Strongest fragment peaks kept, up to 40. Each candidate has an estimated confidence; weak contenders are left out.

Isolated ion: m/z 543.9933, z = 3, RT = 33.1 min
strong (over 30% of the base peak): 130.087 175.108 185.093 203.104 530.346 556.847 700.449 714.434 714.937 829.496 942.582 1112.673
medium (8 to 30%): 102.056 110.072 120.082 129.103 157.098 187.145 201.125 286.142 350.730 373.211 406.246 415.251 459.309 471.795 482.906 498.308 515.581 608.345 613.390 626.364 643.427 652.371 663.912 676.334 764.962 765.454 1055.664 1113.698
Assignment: TTTTLGLIEGLAVRGK
How sure: 99%
Modifications: none | Calculated mass: 1628.9461 Da | Cleavages seen: 12 of 15 | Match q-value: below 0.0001 | From protein: Formate--tetrahydrofolate ligase (fhs, A0A8S0VVP6) | Protein positions: 80-95 | Taxon: Acididesulfobacillus acetoxydans | Precursor neutral mass: 1628.958 Da | Residues the ladder does not order: V13-K16
Fragment ions: 829.496 -> y8 | 700.449 -> y7 | 175.108 -> a2 | 130.087 -> y1-NH3 | 203.104 -> b2 | 942.582 -> y9 | 530.346 -> y5 | 556.847 -> y11²⁺ | 1112.673 -> y11 | 714.937 -> y14²⁺ M+1 | 714.434 -> y14²⁺ | 185.093 -> b2-H2O | 129.103 -> y1-H2O | 613.390 -> y12²⁺ | 663.912 -> y13²⁺ | 459.309 -> y4 | 102.056 -> immonium E | 471.795 -> y9²⁺ | 415.251 -> y8²⁺ | 643.427 -> y6 | 286.142 -> b3-H2O | 1055.664 -> y10 | 350.730 -> y7²⁺ | 373.211 -> TTLG internal | 406.246 -> y8-H2O²⁺ | 764.962 -> y15²⁺

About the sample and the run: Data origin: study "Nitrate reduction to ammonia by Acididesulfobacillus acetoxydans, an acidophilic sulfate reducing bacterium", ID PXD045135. Sample from Acididesulfobacillus acetoxydans. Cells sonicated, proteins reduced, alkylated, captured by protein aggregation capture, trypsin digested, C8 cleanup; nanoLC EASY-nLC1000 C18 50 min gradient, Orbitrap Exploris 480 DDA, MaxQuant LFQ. Conditions of this sample: strain: DSM 29876; material: cells; medium: anoxic basal medium with glycerol and yeast extract; time: mid-exponential phase; treatment: sulfate as electron acceptor (20 mM sulfate). enzyme=trypsin. Spectra were acquired by HCD fragmentation; the instrument was Orbitrap Exploris 480.